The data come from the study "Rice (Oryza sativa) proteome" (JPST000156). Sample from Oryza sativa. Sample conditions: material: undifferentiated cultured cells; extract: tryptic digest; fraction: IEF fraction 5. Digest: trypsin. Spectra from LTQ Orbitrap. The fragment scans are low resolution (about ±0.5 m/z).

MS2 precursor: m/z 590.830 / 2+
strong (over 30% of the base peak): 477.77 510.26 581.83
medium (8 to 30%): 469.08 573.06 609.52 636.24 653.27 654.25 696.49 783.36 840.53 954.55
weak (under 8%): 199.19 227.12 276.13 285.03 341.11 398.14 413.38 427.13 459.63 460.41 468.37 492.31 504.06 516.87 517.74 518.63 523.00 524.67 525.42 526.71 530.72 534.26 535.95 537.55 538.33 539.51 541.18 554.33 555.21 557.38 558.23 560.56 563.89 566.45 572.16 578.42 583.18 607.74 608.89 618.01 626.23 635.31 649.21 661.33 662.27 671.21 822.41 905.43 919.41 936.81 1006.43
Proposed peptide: LLNGSSVPHTR
Confidence in the match: very strong, 99%
Other contenders: none close
Modifications: none
Elemental formula: C50H85N17O16
Monoisotopic mass: 1179.6360 Da
Cleavages seen: 10 of 10
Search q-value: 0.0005
Neutral mass: 1179.645 Da
Fragment matches:
b2	227.12
y2	276.13
y3	413.38
b5-NH3	468.37
y9(2+)	477.77
y4-H2O	492.31
y4	510.26
y10(2+)	534.26
b6-H2O	554.33
b6-NH3	555.21
b6	572.16
prec-H2O(2+)	581.83
y5	609.52
b7-H2O	653.27
b7	671.21
y6	696.49
y7	783.36
y8	840.53
b9	905.43
y9	954.55
b10	1006.43